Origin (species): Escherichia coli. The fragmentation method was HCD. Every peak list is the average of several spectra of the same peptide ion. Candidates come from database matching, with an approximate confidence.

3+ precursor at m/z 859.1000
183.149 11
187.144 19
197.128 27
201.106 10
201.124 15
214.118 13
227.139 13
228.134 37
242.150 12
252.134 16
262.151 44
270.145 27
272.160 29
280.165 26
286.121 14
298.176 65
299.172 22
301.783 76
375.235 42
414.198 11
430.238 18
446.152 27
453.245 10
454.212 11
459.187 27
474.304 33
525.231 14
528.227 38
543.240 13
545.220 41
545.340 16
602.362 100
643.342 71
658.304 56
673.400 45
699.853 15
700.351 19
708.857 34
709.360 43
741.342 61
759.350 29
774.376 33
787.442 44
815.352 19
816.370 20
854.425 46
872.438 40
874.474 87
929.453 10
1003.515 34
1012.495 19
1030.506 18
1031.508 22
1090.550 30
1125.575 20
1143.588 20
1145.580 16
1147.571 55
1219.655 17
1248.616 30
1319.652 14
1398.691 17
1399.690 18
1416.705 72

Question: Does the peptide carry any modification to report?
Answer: Yes, this peptide carries oxidation on M5 and carbamidomethylation on C7.

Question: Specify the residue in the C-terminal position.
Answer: R, that is, arginine.

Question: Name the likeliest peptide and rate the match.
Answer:
- SAIPM(ox)GC(cam)VLTLPATGSESNAGAVISR	0.95

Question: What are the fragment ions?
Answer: [(602.362, "y6"), (874.474, "y9"), (1416.705, "y15"), (1147.571, "y12"), (673.400, "y7"), (262.151, "y2"), (787.442, "y8"), (709.360, "y15²⁺ M+1"), (375.235, "y3"), (228.134, "int GAV"), (708.857, "y15²⁺"), (1003.515, "y10"), (474.304, "y4"), (1090.550, "y11"), (1248.616, "y13"), (272.160, "b3"), (270.145, "int PAT"), (299.172, "int AGAV"), (700.351, "y15-H2O²⁺ M+1"), (1399.690, "y15-NH3"), (1398.691, "y15-H2O"), (252.134, "int PAT-H2O"), (545.340, "y5"), (699.853, "y15-H2O²⁺"), (201.124, "int IS"), (1319.652, "y14"), (543.240, "int PATGSE"), (414.198, "int PATGS")]

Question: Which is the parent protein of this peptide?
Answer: NADPH-dependent aldehyde reductase YqhD (yqhD, Q46856), residues 129 to 154.

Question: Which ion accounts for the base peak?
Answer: It is y6 at m/z 602.362: the last 6 residues (GAVISR), charge 1+.